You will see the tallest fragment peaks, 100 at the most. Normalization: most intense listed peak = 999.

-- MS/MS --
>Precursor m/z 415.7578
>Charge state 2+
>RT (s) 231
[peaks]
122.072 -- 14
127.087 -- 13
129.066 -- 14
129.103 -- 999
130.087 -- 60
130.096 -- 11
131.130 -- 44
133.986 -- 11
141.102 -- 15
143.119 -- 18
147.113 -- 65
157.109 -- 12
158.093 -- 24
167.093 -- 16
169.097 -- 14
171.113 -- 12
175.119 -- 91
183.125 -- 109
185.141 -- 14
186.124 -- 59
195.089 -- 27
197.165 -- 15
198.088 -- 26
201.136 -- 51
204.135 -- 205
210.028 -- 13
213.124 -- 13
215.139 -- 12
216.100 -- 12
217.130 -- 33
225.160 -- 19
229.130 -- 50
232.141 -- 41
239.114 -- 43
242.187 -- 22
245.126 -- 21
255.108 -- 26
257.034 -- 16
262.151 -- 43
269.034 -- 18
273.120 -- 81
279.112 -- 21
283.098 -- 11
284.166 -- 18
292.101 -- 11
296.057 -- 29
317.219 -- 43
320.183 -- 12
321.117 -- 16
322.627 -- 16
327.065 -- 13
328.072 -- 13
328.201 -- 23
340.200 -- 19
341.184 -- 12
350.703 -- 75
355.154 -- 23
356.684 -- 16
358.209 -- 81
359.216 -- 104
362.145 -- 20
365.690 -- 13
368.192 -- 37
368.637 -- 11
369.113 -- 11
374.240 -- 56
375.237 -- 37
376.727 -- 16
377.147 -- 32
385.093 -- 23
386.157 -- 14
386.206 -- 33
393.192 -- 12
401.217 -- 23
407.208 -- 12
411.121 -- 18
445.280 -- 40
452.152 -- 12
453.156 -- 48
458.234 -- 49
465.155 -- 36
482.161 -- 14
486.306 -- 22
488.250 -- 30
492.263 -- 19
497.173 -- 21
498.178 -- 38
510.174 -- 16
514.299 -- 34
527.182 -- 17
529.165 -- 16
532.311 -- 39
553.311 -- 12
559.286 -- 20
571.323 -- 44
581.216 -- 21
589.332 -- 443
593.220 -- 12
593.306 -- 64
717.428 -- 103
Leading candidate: IKGSAGIGK
Confidence: very high
Mods: none; Monoisotopic mass: 829.5022 Da; Precursor mass error: -1.3 ppm; Bonds covered: 8 of 8; Precursor neutral mass: 829.501 Da; Residues whose order the peaks leave open: none
Ion assignments: 129.10 y1-H2O; 130.09 y1-NH3; 147.11 y1; 186.12 y2-H2O; 198.09 internal GSA-H2O; 204.14 y2; 216.10 internal GSA; 225.16 b2-NH3; 242.19 b2; 273.12 internal GSAG; 317.22 y3; 350.70 y8-NH3(2+); 359.22 y8(2+); 374.24 y4; 445.28 y5; 486.31 a6; 514.30 b6; 532.31 y6; 571.32 y7-H2O; 589.33 y7; 717.43 y8

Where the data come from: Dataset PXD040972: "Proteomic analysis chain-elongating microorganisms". Sample details: organism: Clostridium kluyveri-dominated enrichment culture; material: cell pellet; medium: mineral medium. Protein digestion was performed with trypsin. The fragmentation method was HCD, and the measurements were made on Q Exactive.